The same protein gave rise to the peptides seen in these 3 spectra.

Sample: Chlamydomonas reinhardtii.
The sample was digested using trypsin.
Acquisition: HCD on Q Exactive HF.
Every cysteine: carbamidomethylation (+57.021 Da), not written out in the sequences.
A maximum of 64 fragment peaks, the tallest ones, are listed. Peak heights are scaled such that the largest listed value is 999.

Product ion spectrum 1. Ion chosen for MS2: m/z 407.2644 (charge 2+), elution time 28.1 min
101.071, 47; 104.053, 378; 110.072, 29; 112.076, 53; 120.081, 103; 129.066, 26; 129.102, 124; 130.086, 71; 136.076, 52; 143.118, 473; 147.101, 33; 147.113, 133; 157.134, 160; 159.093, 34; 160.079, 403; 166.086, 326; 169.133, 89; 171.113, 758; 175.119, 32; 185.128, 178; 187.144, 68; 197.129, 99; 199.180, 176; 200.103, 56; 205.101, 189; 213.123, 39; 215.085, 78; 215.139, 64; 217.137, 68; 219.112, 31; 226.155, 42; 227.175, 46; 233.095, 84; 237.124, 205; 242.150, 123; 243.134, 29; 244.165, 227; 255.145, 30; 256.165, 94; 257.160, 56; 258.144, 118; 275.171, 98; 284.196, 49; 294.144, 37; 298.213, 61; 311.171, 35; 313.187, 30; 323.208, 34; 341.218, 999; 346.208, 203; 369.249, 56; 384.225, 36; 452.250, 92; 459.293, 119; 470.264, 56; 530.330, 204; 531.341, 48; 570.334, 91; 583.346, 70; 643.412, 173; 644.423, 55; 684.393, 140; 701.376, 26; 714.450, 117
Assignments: y1 +K = 147.113; y2 +Q = 275.171; y3 +A = 346.208; y4 +I = 459.293; y5 +A = 530.330; y6 +L = 643.412; y7 +A = 714.450; b2 +VA = 171.113; b3 +L = 284.196; y1-H2O = 129.102; y1-NH3 = 130.086; y2-H2O = 257.160; y2-NH3 = 258.144; a2 = 143.118; internal ALA = 256.165; internal LAI = 298.213; internal IAQ = 313.187; internal ALAI = 369.249; internal AIAQ = 384.225; imm Q = 101.071
ID: VALAIAQK (prob. 99%)
Probably co-isolated: MTLEPPK (2+), giving b2 = 233.095; y2 = 244.165; y3 = 341.218; y4 = 470.264; y5 = 583.346; y6 = 684.393

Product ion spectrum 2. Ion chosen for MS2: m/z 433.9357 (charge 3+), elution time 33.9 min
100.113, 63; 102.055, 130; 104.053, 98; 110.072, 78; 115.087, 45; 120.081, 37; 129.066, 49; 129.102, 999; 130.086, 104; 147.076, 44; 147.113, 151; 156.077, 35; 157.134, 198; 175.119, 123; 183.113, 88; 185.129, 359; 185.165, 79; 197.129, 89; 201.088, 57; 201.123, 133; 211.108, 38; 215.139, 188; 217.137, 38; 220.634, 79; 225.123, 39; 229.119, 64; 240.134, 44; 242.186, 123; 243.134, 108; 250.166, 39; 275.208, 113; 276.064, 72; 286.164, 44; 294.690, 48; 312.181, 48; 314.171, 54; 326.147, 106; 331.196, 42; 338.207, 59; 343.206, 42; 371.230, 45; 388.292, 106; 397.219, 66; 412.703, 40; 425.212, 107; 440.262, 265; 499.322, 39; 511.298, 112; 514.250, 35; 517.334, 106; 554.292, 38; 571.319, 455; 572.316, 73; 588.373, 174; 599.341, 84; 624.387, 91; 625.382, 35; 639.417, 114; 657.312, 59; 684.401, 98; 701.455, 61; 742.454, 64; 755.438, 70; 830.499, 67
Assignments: y1 +K = 147.113; y2 +K = 275.208; y3 +L = 388.292; y4 +E = 517.334; y5 +A = 588.373; y5++ = 294.690; y6 +L = 701.455; y7 +E = 830.499; b2 +IK = 242.186; b3 +E = 371.230; b5 +VE = 599.341; y1-H2O = 129.102; y1-NH3 = 130.086; y4-H2O = 499.322; y4-H2O++ = 250.166; imm E = 102.055
ID: IKEVELAELKK (prob. 99%)

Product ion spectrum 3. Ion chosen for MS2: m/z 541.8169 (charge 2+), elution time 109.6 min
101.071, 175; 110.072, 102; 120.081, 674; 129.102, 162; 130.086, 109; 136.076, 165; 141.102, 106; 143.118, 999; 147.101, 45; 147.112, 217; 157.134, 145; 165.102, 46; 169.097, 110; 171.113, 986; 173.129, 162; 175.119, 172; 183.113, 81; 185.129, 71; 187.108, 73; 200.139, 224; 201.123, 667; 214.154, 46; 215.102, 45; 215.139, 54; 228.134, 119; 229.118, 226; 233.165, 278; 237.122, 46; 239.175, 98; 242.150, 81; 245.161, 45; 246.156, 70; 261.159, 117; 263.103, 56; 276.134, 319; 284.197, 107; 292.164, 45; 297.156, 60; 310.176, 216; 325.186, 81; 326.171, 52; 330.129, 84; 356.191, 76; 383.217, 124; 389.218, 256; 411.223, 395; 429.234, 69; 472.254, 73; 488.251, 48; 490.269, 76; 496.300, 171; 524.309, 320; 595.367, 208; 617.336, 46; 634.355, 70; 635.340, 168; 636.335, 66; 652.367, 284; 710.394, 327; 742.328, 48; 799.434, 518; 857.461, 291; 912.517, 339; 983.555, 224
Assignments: y1 +K = 147.112; y2 +Y = 310.176; y3 +T = 411.223; y4 +L = 524.309; y5 +Q = 652.367; y6 +F = 799.434; y7 +L = 912.517; y8 +A = 983.555; b2 +VA = 171.113; b3 +L = 284.197; y1-H2O = 129.102; y1-NH3 = 130.086; y2-H2O = 292.164; y5-H2O = 634.355; y5-NH3 = 635.340; a2 = 143.118; internal AL-CO = 157.134; internal AL = 185.129; internal QL-CO = 214.154; internal LT = 215.139; internal LF-CO = 233.165; internal QL = 242.150; internal LF = 261.159; internal FQ = 276.134; internal LFQ = 389.218; internal FQLT = 490.269; imm Q = 101.071; imm F = 120.081; imm Y = 136.076
ID: VALFQLTYK (prob. 99%)

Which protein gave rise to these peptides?
Coiled-coil flagellar protein (MBO2, Q8S4W6).

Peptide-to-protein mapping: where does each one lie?
VALFQLTYK (401-409), VALAIAQK (442-449), IKEVELAELKK (462-472).

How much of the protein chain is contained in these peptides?
They cover 28 of 920 residues (3%).